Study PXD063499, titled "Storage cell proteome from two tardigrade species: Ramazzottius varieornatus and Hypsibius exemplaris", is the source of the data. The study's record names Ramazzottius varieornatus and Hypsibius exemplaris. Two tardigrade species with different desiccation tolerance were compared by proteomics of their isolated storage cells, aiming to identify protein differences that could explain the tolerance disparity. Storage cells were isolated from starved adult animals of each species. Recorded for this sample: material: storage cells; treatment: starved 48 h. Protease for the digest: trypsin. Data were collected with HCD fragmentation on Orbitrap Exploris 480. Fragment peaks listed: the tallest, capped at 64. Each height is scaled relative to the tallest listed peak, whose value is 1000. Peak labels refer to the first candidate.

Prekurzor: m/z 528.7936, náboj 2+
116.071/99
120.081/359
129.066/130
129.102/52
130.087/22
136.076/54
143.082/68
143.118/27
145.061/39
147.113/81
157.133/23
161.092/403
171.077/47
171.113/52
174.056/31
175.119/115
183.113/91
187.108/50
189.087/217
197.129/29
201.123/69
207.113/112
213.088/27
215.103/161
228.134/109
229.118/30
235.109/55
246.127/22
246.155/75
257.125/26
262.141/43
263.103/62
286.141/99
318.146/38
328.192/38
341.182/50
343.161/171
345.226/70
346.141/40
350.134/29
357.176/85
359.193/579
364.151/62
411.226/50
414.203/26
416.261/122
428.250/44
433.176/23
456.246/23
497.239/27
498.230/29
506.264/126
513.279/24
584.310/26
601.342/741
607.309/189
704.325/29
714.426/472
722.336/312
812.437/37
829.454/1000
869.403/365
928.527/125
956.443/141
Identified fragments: 175.12 y1; 246.16 y2; 345.23 y3; 416.26 y4; 601.34 y6; 714.43 y7; 829.45 y8; 928.53 y9; 129.07 b2; 228.13 b3; 343.16 b4; 456.25 b5; 513.28 y5-17; 584.31 y6-17; 428.25 a5; 143.12 internal-AV-28; 171.11 internal-AV; 187.11 internal-VD-28; 201.12 internal-DL-28; 215.10 internal-VD; 229.12 internal-DL; 257.13 internal-ANA; 286.14 internal-AVD
Best match: GAVDLANAVAR 99%
Formula: C44H77N15O15
Monoisotopic mass: 1055.5724 Da
Bond coverage: 8 of 10
From protein: C-1-tetrahydrofolate synthase, cytoplasmic (RvY_06441-1, A0A1D1V4V9)
Location: 804-814
Taxon: Ramazzottius varieornatus
Observed mass: 1055.573 Da
Order taken from the database: G1-A2, A6-N7
Probable co-eluting peptide: TSFDTFPDK, 2+, precursor 529.25. Ions: 147.11 y1; 189.09 b2; 262.14 y2; 359.19 y3; 506.26 y4; 607.31 y5; 722.34 y6; 869.40 y7; 956.44 y8